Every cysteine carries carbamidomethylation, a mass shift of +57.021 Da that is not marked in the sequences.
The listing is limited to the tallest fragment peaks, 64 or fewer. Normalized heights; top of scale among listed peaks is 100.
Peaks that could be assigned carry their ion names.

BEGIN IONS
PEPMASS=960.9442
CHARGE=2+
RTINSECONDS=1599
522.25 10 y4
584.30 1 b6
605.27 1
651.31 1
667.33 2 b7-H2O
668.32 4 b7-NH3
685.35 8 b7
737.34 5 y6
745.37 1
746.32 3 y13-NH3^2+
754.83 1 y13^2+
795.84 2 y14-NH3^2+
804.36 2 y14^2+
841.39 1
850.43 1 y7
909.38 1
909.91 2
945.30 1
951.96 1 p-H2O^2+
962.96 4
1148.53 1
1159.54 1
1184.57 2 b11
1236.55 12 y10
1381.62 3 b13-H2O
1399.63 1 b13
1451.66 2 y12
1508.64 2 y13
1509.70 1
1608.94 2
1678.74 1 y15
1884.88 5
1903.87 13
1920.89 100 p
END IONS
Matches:
* ELAVGNTPCELSQPDYK | 0.99
Modified residues: only the fixed ones
Formula: C82H129N21O30S
Calculated mass: 1919.8935 Da
Intensity explained: 82%
Bonds covered: 9 of 16
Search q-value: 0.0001
Species: Periconia digitata
Neutral mass: 1919.874 Da
Termini: one end was not made by the enzyme

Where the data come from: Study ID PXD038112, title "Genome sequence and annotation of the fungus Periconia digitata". Sampled organism(s): Periconia digitata. Proteolysis: trypsin. MS/MS acquired on timsTOF Pro.